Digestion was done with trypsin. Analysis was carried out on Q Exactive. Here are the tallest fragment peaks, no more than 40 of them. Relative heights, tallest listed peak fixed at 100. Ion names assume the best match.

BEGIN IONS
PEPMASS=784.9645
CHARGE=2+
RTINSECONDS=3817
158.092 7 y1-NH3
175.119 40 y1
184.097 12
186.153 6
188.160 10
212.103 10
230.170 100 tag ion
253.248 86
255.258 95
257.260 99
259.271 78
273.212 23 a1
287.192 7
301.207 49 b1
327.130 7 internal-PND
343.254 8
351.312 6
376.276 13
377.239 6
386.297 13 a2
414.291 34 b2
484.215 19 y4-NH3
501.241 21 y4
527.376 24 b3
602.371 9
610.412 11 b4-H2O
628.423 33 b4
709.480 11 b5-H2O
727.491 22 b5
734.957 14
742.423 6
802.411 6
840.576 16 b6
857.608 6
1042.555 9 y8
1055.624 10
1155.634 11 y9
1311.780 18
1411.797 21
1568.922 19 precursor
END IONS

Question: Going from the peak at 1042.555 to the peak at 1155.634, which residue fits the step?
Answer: The separation is 113.079, consistent with leucine or isoleucine (L/I) at residue mass 113.084.

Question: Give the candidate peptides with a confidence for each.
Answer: [TMT6plex]-AILTVLK[Succinyl]PNDR, probability 0.90

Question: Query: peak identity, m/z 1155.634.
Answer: m/z 1155.634 = y9; the last 9 residues (LTVLKPNDR), charge 1+.